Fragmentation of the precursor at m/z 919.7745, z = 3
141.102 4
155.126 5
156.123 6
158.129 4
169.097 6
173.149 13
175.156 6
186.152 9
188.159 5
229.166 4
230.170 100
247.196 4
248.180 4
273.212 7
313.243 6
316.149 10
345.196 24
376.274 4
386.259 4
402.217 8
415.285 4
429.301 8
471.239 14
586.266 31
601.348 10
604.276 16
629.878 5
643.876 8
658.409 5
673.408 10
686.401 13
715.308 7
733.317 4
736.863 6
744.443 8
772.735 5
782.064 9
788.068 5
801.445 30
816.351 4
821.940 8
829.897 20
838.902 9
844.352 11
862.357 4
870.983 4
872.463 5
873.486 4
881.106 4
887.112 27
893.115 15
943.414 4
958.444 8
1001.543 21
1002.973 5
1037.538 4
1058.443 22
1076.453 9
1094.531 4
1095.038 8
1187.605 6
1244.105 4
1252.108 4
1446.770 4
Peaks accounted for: 316.149 (y3), 673.408 (y4), 744.443 (y5), 873.486 (y6), 1001.543 (y8), 1187.605 (y10), 801.445 (y12^2), 1037.538 (y16^2), 345.196 (b1), 402.217 (b2), 471.239 (b3-H3PO4), 586.266 (b4-H3PO4), 715.308 (b5-H3PO4), 844.352 (b6-H3PO4), 943.414 (b7-H3PO4), 1058.443 (b8-H3PO4), 736.863 (b10-H3PO4^2), 829.897 (b12-H3PO4^2), 958.444 (b15-H3PO4^2), 887.112 (parent-H3PO4^3), 141.102 (int. PA-CO), 169.097 (int. PA), 415.285 (int. GK[TMT6plex]), 429.301 (int. K[TMT6plex]A), 601.348 (int. DGK[TMT6plex]A), 230.170 (cleaved tag)
Suggested sequence: [TMT6plex]-DGS[Phospho]DEEVDGK[TMT6plex]ADGAEAK[TMT6plex]PAE
Match confidence: 99%
PTMs: a TMT 6/10/11-plex tag on the N-terminus, phosphorylation on S3, a TMT 6/10/11-plex tag on K10 and a TMT 6/10/11-plex tag on K17; Formula: C103[13C]12H185N25[15N]3O47P; Theoretical neutral mass: 2756.2998 Da; Intensity explained: 63%; Cleavages seen: 10 of 19; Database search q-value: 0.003; Protein: Myosin-9 (MYH9, P35579); Residues: 1941-1960; Protein's organism: Homo sapiens; Neutral mass: 2756.302 Da; Order taken from the database: S3-D4, E5-D8, G9-K10, A11-D12, G13-A14, P18-E20

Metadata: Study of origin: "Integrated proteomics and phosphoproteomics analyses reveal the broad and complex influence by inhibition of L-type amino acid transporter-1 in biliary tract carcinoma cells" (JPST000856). The biological source of the sample is Homo sapiens. Recorded for this sample: strain: HuCCT1; material: biliary tract cancer cells; extract: IMAC phosphopeptide enrichment. The enzyme used for digestion was trypsin. Analysis was carried out on Q Exactive.